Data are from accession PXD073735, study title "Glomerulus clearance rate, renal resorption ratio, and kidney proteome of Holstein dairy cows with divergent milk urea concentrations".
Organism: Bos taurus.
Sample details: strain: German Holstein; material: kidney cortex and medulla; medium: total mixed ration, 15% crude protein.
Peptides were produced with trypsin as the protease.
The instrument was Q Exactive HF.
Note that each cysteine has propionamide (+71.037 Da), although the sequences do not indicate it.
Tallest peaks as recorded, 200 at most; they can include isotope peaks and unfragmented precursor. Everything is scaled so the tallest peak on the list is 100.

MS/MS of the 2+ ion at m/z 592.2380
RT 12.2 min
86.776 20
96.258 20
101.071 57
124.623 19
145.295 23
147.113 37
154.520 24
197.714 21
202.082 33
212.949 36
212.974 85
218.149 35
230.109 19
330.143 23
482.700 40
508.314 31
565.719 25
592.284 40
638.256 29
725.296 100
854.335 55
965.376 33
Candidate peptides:
1. SNQESDCMAK | 99%
Chemical formula: C44H74N14O20S2
Calculated mass: 1182.4645 Da
Explained intensity: 55%
Bonds covered: 6 of 9
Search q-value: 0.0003
Source protein: Glycerol-3-phosphate phosphatase (PGP, Q2T9S4)
Protein positions: 291-300
Peak identities: 101.071 = imm(Q), 147.113 = y1, 202.082 = b2, 218.149 = y2, 330.143 = b3, 482.700 = y8-H2O^2+, 638.256 = y5, 725.296 = y6, 854.335 = y7, 965.376 = y8-NH3